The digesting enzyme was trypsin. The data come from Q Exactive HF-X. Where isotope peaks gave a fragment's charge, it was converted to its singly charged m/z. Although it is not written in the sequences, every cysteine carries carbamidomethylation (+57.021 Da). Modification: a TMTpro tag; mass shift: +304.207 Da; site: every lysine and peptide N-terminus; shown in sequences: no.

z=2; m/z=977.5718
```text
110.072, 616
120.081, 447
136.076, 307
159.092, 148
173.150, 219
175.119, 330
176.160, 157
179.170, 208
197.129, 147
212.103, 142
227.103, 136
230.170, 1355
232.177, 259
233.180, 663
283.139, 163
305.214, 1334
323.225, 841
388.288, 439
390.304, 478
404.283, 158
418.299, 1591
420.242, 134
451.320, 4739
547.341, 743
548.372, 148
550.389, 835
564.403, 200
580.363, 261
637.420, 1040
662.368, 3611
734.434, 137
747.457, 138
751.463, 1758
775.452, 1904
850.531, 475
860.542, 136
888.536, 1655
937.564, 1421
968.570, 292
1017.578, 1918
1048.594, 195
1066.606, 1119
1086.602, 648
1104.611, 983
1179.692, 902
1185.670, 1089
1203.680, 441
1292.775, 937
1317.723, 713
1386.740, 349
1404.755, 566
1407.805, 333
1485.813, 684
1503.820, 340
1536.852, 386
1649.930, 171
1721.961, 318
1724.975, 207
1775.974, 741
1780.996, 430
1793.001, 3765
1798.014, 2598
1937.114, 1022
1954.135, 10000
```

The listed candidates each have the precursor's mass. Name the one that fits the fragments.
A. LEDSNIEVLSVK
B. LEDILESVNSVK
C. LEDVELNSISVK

Candidate B. Matched ions (b and y): 12 for A, 22 for B and 12 for C.

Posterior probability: 0.99
Fragment annotation: y1 +K = 451.320, y2 +V = 550.389, y3 +S = 637.420, y4 +N = 751.463, y5 +V = 850.531, y6 +S = 937.564, y7 +E = 1066.606, y8 +L = 1179.692, y9 +I = 1292.775, y10 +D = 1407.805, y11 +E = 1536.852, b1 +L = 418.299, b2 +E = 547.341, b3 +D = 662.368, b4 +I = 775.452, b5 +L = 888.536, b6 +E = 1017.578, b7 +S = 1104.611, b8 +V = 1203.680, b9 +N = 1317.723, b10 +S = 1404.755, b11 +V = 1503.820, y4-NH3 = 734.434, y7-H2O = 1048.594, b7-H2O = 1086.602, b8-H2O = 1185.670, b10-H2O = 1386.740, b11-H2O = 1485.813, a1 = 390.304, a4 = 747.457, a5 = 860.542, precursor-H2O(2+) = 968.570, precursor = 1954.135, tag ion = 305.214